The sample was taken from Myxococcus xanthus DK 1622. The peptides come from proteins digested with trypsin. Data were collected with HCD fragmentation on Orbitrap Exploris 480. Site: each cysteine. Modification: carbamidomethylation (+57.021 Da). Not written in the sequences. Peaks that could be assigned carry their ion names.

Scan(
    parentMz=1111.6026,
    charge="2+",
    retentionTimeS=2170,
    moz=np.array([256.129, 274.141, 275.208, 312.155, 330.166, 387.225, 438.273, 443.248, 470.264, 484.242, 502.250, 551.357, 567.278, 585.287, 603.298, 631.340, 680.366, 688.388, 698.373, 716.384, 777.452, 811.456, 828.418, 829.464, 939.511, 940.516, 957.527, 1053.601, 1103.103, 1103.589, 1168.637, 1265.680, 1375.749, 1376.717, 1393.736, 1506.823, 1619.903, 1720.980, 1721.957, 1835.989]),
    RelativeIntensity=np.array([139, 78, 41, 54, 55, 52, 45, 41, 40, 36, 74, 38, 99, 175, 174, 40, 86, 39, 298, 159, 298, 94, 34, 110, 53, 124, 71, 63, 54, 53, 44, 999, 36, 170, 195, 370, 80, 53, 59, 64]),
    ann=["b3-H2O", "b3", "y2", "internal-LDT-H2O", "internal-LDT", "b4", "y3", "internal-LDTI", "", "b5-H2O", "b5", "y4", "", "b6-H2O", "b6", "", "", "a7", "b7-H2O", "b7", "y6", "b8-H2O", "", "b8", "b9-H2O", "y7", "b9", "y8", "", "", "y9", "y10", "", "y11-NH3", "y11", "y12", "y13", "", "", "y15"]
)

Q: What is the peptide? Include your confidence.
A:
- SSVLDTILQPDLYPELYKK	very high

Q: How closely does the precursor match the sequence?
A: Calculated m/z 1111.6014 implies an error of +1.1 ppm.

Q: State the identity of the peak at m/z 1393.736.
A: mz=1393.736; ion=y11; description=the last 11 residues (QPDLYPELYKK), charge 1+

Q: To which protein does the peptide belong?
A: Myo-inositol-1-phosphate synthase (MXAN_0452, Q1DF51), residues 298 to 316.

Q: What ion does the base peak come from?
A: Identity of m/z 1265.680: y10 - the last 10 residues (PDLYPELYKK), charge 1+.